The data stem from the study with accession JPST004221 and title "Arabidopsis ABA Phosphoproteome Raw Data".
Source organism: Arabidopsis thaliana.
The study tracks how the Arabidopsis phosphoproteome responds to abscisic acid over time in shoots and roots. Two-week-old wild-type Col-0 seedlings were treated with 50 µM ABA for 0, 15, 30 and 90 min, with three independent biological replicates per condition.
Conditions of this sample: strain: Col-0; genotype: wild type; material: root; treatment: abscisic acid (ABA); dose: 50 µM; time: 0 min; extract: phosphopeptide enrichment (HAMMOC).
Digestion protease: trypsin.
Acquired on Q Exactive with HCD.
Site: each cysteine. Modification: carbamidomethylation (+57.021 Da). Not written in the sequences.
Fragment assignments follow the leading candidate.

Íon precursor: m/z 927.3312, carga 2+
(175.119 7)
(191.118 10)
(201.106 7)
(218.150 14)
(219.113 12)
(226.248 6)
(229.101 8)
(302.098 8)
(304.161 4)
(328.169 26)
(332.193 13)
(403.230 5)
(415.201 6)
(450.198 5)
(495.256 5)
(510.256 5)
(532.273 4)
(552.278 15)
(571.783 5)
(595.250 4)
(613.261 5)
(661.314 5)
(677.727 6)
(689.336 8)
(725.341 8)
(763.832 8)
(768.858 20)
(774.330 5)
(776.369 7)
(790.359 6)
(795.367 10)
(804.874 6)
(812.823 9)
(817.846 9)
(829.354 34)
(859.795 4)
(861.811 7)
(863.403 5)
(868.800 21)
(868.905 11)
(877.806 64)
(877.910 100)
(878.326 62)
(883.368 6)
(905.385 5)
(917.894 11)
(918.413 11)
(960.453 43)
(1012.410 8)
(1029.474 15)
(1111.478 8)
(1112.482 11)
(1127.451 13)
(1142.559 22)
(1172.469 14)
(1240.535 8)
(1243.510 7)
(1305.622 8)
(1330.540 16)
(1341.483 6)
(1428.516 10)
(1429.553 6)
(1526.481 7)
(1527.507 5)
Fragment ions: 175.119: y1 | 304.161: y2 | 403.230: y3 | 532.273: y4 | 661.314: y5 | 790.359: y6 | 905.385: y7 | 1526.481: y12 | 861.811: y14^2 | 229.101: b2 | 328.169: b3 | 415.201: b4 | 1341.483: y11-H3PO4 | 1428.516: y12-H3PO4 | 812.823: y14-H3PO4^2 | 201.106: a2
What it could be: {"MPVSAS(+79.97)S(+79.97)EDEEEVER": "98%"}
Elemental formula: C67H110N18O37P2S | Order not fixed by the main ion series: A5-E8